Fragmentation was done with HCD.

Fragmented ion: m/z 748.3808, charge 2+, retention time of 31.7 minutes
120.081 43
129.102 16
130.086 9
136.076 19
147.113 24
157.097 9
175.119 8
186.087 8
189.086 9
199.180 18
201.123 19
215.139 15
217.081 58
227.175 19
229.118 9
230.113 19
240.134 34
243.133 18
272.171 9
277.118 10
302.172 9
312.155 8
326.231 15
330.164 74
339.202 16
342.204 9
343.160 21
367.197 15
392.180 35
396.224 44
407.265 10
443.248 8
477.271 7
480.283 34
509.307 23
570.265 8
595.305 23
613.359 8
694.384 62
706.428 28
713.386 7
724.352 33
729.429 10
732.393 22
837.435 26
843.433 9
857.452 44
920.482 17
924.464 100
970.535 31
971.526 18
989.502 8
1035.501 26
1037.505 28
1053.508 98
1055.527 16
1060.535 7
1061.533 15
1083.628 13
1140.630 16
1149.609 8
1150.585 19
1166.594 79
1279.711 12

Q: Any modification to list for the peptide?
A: Modifications to report: none.

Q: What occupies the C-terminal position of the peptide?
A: The residue is lysine (K).

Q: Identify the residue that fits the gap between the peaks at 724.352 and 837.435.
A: It works out to 113.083, which fits leucine or isoleucine (L/I) (residue mass 113.084).

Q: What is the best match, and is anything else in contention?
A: TDILESLEDLGYK (prob. 99%)

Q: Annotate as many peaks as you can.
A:
- 147.113: y1
- 367.197: y3
- 480.283: y4
- 595.305: y5
- 724.352: y6
- 837.435: y7
- 924.464: y8
- 1053.508: y9
- 1166.594: y10
- 217.081: b2
- 330.164: b3
- 443.248: b4
- 129.102: y1-H2O
- 130.086: y1-NH3
- 1035.501: y9-H2O
- 312.155: b3-H2O
- 189.086: a2
- 302.172: a3
- 199.180: internal-IL-CO
- 201.123: internal-SL
- 215.139: internal-LE-CO
- 227.175: internal-IL
- 229.118: internal-DI
- 243.133: internal-LE
- 342.204: internal-DIL
- 136.076: immonium Y

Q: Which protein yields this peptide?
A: Protein FAM98A (FAM98A, Q8NCA5), residues 8 to 20.

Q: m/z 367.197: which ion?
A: The signal at m/z 367.197 corresponds to y3, namely the last 3 residues (GYK), charge 1+.

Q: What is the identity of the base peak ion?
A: m/z 924.464 is assigned as y8, that is, the last 8 residues (SLEDLGYK), charge 1+.